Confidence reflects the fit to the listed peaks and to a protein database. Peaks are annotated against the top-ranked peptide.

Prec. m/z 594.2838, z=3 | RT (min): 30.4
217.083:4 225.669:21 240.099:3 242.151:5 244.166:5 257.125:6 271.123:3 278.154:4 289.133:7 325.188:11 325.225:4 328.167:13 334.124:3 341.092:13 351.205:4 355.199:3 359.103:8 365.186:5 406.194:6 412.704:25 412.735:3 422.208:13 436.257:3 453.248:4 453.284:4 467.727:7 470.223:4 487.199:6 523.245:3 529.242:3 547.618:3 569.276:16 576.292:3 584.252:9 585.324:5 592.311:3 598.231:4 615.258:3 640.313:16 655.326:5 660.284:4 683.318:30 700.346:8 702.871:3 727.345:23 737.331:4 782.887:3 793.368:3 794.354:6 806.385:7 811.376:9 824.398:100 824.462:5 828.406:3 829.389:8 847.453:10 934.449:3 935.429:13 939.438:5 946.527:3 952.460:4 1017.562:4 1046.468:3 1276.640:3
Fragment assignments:
m/z 278.154: y2
m/z 365.186: y3
m/z 422.208: y4
m/z 569.276: y5
m/z 640.313: y6
m/z 727.345: y7
m/z 824.398: y8
m/z 412.704: y8++
m/z 952.460: y9
m/z 1276.640: y12
m/z 702.871: y13++
m/z 782.887: y14++
m/z 217.083: b2
m/z 829.389: b7
m/z 806.385: y8-H2O
m/z 934.449: y9-H2O
m/z 935.429: y9-NH3
m/z 467.727: y9-H2O++
m/z 359.103: b3-H2O
m/z 487.199: b4-H2O
m/z 584.252: b5-H2O
m/z 683.318: b6-H2O
m/z 811.376: b7-H2O
m/z 406.194: b7-H2O++
m/z 939.438: b8-H2O
m/z 470.223: b8-H2O++
m/z 257.125: internal QQ
m/z 289.133: internal C[+57.0215]K
m/z 325.188: internal PVQ
m/z 325.225: internal KPV
m/z 453.248: internal PVQQ
m/z 453.284: internal KPVQ
Putative IDs:
  ESC[+57.0215]KPVQQPSAFGSMK	99%
Mods: carbamidomethylation on C3
Chemical formula: C75H121N21O25S2
Share of listed intensity explained: 69%
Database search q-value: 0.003
From protein: Glycogen synthase kinase-3 beta (GSK3B, P49841)
Protein positions: 12-27
Protein's organism: Homo sapiens
Stretches of unproven order: E1-S2, P5-Q7, M15-K16

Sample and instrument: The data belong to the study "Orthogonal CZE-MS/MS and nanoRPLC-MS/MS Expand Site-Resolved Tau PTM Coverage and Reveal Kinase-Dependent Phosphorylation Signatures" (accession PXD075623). The material is from Homo sapiens. The sample: material: recombinant tau protein, isoform 0N3R; treatment: GSK3β kinase. Digestion: trypsin. Fragmentation by HCD; spectra measured on Orbitrap Exploris 480.